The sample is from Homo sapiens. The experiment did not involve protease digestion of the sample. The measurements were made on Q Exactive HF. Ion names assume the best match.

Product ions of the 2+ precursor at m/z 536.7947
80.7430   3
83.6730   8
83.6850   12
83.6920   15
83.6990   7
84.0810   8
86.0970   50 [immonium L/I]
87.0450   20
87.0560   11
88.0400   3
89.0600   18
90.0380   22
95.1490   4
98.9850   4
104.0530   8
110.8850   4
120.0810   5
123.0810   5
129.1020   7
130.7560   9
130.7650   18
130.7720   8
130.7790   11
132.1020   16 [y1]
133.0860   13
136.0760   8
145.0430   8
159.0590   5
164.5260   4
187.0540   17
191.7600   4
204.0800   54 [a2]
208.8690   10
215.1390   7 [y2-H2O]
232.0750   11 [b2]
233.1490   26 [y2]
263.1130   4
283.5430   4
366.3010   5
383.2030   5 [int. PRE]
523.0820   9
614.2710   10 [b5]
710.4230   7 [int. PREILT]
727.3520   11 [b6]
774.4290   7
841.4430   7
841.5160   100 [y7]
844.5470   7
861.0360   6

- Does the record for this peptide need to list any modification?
  No modifications to list.

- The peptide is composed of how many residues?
  Residues: 9.

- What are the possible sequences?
  CQPREILTL
Probability: 99%

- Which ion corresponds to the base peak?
  Assignment for m/z 841.5160: y7, i.e. the last 7 residues (PREILTL), charge 1+.

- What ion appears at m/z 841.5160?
  It is y7 at m/z 841.5160: the last 7 residues (PREILTL), charge 1+.